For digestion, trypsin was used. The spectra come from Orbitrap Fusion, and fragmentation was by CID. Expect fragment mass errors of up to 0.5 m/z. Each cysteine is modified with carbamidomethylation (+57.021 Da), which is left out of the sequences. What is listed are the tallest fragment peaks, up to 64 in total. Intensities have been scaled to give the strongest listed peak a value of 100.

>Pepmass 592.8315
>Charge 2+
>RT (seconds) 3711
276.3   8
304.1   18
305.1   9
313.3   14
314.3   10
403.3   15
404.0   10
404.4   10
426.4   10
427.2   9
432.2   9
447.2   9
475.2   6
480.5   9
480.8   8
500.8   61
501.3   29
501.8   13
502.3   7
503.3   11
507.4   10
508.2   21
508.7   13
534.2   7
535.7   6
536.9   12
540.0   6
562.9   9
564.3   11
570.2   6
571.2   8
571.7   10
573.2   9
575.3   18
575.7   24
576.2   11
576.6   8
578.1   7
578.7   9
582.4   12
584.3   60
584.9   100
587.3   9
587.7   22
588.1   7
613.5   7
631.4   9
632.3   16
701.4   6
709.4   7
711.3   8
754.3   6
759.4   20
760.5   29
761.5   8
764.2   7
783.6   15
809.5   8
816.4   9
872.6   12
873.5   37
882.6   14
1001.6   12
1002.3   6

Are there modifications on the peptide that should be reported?
Nope.

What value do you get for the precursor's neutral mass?
1183.648 Da, i.e. (m/z − 1.00728) × 2.

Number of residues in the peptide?
Length: 10 residues.

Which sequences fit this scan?
IAQLQEVVER 99%

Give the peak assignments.
y8(2+) 500.8
p-H2O(2+) 584.3
y6 759.4
y2 304.1
y3 403.3
b3 313.3
y7 872.6
b4 426.4
y5 631.4
y4 502.3
y5-H2O 613.5

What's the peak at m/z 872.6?
For m/z 872.6, the assignment is y7: the last 7 residues (LQEVVER), charge 1+.

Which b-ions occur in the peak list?
b3 and b4.